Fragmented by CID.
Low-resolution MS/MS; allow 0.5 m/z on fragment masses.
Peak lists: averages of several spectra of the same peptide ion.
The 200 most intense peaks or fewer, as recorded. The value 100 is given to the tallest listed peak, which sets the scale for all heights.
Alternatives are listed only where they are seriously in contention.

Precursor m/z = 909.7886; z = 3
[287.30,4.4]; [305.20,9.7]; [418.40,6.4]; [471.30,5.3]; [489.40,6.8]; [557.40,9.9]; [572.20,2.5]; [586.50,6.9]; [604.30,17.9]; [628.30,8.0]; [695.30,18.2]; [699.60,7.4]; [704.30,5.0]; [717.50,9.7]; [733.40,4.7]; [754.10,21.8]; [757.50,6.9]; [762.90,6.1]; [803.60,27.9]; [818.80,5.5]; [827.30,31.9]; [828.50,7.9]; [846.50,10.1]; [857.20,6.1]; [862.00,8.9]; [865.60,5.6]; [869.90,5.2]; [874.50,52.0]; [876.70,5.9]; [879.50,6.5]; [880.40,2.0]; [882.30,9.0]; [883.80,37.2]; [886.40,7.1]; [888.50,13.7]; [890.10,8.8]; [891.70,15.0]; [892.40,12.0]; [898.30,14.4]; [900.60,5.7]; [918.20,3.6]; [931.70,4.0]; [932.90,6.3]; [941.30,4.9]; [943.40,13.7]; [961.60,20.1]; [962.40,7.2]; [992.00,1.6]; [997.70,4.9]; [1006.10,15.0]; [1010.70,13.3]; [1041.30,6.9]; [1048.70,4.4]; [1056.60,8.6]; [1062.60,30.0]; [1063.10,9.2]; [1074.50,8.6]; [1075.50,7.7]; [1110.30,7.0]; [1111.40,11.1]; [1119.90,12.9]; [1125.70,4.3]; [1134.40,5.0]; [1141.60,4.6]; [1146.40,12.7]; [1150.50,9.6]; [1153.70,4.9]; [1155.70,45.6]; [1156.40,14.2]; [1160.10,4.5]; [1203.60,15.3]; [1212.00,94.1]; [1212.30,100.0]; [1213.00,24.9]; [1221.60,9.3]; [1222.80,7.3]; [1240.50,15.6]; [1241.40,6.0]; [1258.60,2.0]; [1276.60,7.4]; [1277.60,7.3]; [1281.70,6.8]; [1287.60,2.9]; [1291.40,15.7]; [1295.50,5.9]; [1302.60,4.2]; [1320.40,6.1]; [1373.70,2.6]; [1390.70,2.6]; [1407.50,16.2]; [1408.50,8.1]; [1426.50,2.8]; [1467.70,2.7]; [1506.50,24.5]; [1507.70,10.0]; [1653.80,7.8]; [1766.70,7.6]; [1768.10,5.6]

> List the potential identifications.
Q[Gln->pyro-Glu]LFNAAEEHSPSIVFIDEIDAIGTK (99%)

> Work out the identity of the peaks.
305.20: y3 +GTK, 489.40: y5 +AI, 604.30: y6 +D, 846.50: y8 +EI, 961.60: y9 +D, 1074.50: y10 +I, 1221.60: y11 +F, 557.40: b5, 628.30: b6 +A, 886.40: b8 +EE, 1110.30: b10 +HS, 1407.50: b13 +PSI, 704.30: b13^2, 1506.50: b14 +V, 754.10: b14^2, 1653.80: b15 +F, 827.30: b15^2, 1766.70: b16 +I, 883.80: b16^2, 941.30: b17^2 +D, 1006.10: b18^2 +E, 1062.60: b19^2 +I, 1119.90: b20^2 +D, 1155.70: b21^2 +A, 1212.30: b22^2 +I, 1240.50: b23^2 +G, 1291.40: b24^2 +T, 471.30: y5-H2O, 943.40: y9-H2O, 1056.60: y10-H2O, 1302.60: y12-H2O, 1146.40: b21-H2O^2, 717.50: y13^2 or y7, 1111.40: b20-NH3^2 or b20-H2O^2, 962.40: y9 13C, 1408.50: b13 13C, 1507.70: b14 13C

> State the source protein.
26S proteasome regulatory subunit 4 homolog (mts2, P36612), residues 275 to 299.

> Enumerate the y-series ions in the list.
y3, y5, y6, y8, y9, y10 and y11.

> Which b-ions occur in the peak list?
b5, b6, b8, b10, b13, b14, b15, b16, b17, b18, b19, b20, b21, b22, b23 and b24.

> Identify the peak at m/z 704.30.
The peak at m/z 704.30 belongs to b13^2, i.e. the first 13 residues (QLFNAAEEHSPSI), charge 2+.